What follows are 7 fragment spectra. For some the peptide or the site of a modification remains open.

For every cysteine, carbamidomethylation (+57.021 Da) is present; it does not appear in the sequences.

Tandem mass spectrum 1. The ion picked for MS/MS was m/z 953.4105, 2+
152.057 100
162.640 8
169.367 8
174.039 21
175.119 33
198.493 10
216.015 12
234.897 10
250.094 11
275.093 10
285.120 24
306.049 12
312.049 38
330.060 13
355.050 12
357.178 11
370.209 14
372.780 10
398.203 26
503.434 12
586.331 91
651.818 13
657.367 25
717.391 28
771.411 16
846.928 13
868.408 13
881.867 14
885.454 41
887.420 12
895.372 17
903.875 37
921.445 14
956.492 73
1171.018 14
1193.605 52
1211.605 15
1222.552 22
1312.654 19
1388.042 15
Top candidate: S(ph)QSLTSS(ph)VANNAPQSVR (possible, 55%); SQS(ph)LTSS(ph)VANNAPQSVR (unlikely, 20%); S(ph)QSLTS(ph)SVANNAPQSVR (unlikely, 20%); SQS(ph)LTS(ph)SVANNAPQSVR (unlikely, 5%)
Localization is not certain.
Identified fragments under the best match:
152.057 100 ?
162.640 8 ?
169.367 8 ?
174.039 21 ?
175.119 33 y1
198.493 10 ?
216.015 12 ?
234.897 10 ?
250.094 11 ?
275.093 10 ?
285.120 24 b3-H3PO4
306.049 12 ?
312.049 38 ?
330.060 13 ?
355.050 12 ?
357.178 11 ?
370.209 14 ?
372.780 10 ?
398.203 26 b4-H3PO4
503.434 12 ?
586.331 91 y5
651.818 13 ?
657.367 25 y6
717.391 28 ?
771.411 16 y7
846.928 13 ?
868.408 13 ?
881.867 14 ?
885.454 41 y8
887.420 12 ?
895.372 17 ?
903.875 37 ?
921.445 14 ?
956.492 73 y9
1171.018 14 ?
1193.605 52 ?
1211.605 15 y12-H3PO4
1222.552 22 y11
1312.654 19 y13-H3PO4
1388.042 15 ?

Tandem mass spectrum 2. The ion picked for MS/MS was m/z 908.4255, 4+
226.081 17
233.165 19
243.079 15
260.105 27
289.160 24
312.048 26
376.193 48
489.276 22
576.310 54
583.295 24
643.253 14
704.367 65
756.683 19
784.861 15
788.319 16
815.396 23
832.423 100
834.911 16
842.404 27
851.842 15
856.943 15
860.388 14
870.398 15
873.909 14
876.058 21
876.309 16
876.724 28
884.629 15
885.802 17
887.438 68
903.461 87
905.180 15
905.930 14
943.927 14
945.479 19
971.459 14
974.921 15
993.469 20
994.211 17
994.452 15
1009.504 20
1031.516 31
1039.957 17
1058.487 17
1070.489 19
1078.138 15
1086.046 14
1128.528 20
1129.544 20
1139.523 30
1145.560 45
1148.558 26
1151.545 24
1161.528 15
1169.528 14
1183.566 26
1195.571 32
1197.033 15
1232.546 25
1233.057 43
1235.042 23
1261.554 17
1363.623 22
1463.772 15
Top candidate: no reliable match

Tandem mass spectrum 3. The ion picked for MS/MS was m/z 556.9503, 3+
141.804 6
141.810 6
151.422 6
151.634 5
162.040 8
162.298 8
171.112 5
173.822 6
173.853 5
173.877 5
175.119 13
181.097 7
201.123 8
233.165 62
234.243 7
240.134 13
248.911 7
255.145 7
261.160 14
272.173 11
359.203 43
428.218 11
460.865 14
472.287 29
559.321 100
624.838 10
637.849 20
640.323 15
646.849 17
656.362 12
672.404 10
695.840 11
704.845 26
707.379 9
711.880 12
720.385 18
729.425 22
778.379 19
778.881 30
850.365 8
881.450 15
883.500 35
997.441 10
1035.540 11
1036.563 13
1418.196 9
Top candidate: LFEKTS(ph)PGGLSISPR (probable, 95%); LFEKT(ph)SPGGLSISPR (unlikely, 5%)
Localization is not certain.
Identified fragments under the best match:
141.804 6 ?
141.810 6 ?
151.422 6 ?
151.634 5 ?
162.040 8 ?
162.298 8 ?
171.112 5 internal-GL
173.822 6 ?
173.853 5 ?
173.877 5 ?
175.119 13 y1
181.097 7 ?
201.123 8 internal-LS
233.165 62 a2
234.243 7 ?
240.134 13 ?
248.911 7 ?
255.145 7 y2-NH3
261.160 14 b2
272.173 11 y2
359.203 43 y3
428.218 11 ?
460.865 14 ?
472.287 29 y4
559.321 100 y5
624.838 10 ?
637.849 20 ?
640.323 15 y12^2
646.849 17 ?
656.362 12 ?
672.404 10 y6
695.840 11 y13-H2O^2
704.845 26 y13^2
707.379 9 ?
711.880 12 ?
720.385 18 ?
729.425 22 y7
778.379 19 y14^2
778.881 30 y14^2 13C
850.365 8 ?
881.450 15 ?
883.500 35 y9
997.441 10 b9
1035.540 11 ?
1036.563 13 ?
1418.196 9 ?

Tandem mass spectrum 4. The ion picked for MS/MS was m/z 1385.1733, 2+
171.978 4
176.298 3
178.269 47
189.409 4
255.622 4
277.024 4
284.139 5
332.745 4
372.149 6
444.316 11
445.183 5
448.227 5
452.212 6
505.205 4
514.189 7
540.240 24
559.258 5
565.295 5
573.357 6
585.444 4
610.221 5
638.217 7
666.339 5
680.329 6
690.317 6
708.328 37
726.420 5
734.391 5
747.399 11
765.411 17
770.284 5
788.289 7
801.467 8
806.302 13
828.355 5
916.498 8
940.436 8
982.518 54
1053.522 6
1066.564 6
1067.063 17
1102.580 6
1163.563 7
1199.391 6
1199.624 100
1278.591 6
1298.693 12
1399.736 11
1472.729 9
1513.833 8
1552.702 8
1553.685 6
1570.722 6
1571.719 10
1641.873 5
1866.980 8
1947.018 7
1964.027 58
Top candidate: S(ph)TNSPAPAPPQELTVPWDDIEALLK (possible, 50%); STNS(ph)PAPAPPQELTVPWDDIEALLK (possible, 45%)
Localization is not certain.
Identified fragments under the best match:
171.978 4 ?
176.298 3 ?
178.269 47 ?
189.409 4 ?
255.622 4 ?
277.024 4 ?
284.139 5 internal-PW
332.745 4 ?
372.149 6 b4-H3PO4
444.316 11 y4
445.183 5 ?
448.227 5 ?
452.212 6 internal-PPQE
505.205 4 ?
514.189 7 internal-PWDD
540.240 24 b6-H3PO4
559.258 5 ?
565.295 5 internal-PPQEL
573.357 6 y5
585.444 4 ?
610.221 5 a6
638.217 7 b6
666.339 5 internal-PPQELT
680.329 6 ?
690.317 6 ?
708.328 37 b8-H3PO4
726.420 5 ?
734.391 5 ?
747.399 11 ?
765.411 17 ?
770.284 5 ?
788.289 7 b8-H2O
801.467 8 y7
806.302 13 b8
828.355 5 ?
916.498 8 y8
940.436 8 ?
982.518 54 y17^2
1053.522 6 ?
1066.564 6 y19^2
1067.063 17 ?
1102.580 6 y9
1163.563 7 ?
1199.391 6 ?
1199.624 100 y10
1278.591 6 ?
1298.693 12 y11
1399.736 11 y12
1472.729 9 b15-H3PO4
1513.833 8 ?
1552.702 8 b15-H2O
1553.685 6 b15-NH3
1570.722 6 b15
1571.719 10 b15 13C
1641.873 5 y14
1866.980 8 y16
1947.018 7 y17-NH3
1964.027 58 y17

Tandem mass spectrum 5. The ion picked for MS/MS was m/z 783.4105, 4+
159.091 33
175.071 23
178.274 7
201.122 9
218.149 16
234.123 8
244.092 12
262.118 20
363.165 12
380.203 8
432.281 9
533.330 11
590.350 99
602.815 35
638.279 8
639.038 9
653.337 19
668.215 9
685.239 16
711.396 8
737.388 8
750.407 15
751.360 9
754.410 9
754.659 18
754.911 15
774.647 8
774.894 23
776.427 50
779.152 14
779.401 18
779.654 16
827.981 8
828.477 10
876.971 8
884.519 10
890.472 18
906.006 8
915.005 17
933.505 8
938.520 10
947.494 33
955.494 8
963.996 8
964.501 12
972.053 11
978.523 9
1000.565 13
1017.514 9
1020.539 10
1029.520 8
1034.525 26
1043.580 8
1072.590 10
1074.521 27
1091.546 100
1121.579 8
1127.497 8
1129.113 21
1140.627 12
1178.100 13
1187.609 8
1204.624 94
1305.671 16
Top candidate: no reliable match

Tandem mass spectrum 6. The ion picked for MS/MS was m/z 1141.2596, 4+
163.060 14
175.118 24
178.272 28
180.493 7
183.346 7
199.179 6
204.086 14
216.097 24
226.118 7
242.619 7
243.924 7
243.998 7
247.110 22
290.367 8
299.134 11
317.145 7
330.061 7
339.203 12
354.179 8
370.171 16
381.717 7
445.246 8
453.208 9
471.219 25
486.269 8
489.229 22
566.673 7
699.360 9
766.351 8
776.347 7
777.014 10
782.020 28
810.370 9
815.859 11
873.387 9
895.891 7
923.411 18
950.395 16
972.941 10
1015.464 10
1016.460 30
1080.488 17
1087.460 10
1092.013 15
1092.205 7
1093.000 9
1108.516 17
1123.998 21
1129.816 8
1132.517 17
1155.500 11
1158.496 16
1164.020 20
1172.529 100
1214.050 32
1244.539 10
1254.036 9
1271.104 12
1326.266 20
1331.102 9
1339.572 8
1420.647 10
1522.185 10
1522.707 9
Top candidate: no reliable match

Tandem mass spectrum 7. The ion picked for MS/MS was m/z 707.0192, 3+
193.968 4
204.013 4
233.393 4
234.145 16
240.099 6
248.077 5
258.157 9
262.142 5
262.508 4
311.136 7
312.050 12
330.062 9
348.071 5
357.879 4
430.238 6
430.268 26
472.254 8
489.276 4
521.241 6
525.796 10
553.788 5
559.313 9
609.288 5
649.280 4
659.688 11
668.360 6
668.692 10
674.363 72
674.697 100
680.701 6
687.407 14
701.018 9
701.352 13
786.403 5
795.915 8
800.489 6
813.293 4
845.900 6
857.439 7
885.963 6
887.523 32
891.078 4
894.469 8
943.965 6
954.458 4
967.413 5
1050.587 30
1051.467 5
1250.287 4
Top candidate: unassigned

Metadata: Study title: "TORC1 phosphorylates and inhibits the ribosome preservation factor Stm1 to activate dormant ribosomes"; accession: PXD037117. Species in the dataset: Saccharomyces cerevisiae and Homo sapiens. The spectra were recorded on Orbitrap Fusion Lumos.